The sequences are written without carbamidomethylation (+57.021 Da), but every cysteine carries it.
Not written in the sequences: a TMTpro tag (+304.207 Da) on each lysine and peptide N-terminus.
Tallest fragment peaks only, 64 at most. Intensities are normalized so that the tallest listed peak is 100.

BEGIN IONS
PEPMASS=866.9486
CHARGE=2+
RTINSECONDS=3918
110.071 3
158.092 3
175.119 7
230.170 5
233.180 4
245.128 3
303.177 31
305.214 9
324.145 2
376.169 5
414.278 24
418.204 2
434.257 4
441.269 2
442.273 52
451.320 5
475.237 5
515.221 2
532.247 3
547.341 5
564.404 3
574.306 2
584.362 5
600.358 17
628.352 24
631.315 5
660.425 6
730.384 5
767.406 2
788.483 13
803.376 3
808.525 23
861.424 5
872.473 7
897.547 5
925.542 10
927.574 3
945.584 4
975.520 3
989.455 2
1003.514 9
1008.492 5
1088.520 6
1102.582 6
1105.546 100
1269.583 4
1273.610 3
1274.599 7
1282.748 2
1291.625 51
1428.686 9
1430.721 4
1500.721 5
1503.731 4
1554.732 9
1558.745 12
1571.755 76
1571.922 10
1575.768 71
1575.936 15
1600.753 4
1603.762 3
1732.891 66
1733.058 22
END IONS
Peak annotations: 175.119 -> y1 +R; 303.177 -> y3 +AG; 418.204 -> y4 +D; 532.247 -> y5 +N; 631.315 -> y6 +V; 730.384 -> y7 +V; 861.424 -> y8 +M; 1008.492 -> y9 +F; 1105.546 -> y10 +P; 1291.625 -> y11 +W; 442.273 -> b1 +H; 628.352 -> b2 +W; 872.473 -> b4 +PF; 1003.514 -> b5 +M; 1102.582 -> b6 +V; 1430.721 -> b9 +VND; 158.092 -> y1-NH3; 515.221 -> y5-NH3; 1088.520 -> y10-NH3; 1273.610 -> y11-H2O; 1274.599 -> y11-NH3; 414.278 -> a1; 600.358 -> a2; 975.520 -> a5; 1732.891 -> p; 245.128 -> internal PF; 376.169 -> internal PFM; 475.237 -> internal PFMV; 574.306 -> internal PFMVV; 110.071 -> Imm-H; 305.214 -> intact tag
Putative peptide: HWPFMVVNDAGR
Assignment confidence: very strong, 99%
PTMs: only the fixed ones
Molecular formula: C73[13C]7H118N20[15N]2O19S
Cleavages seen: 10 of 11
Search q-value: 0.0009
Neutral mass: 1731.883 Da
Residues the ladder does not order: A10-G11

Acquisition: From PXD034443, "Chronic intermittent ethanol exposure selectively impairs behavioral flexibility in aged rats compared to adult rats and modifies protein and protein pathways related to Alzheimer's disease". Sample organism: Rattus norvegicus. Experimental condition: material: hippocampus; time: aged (70 weeks old at start); tmt mix: ethanol gavage and water gavage rats; fraction: 15. Cleavage enzyme: trypsin. Instrument: Q Exactive HF.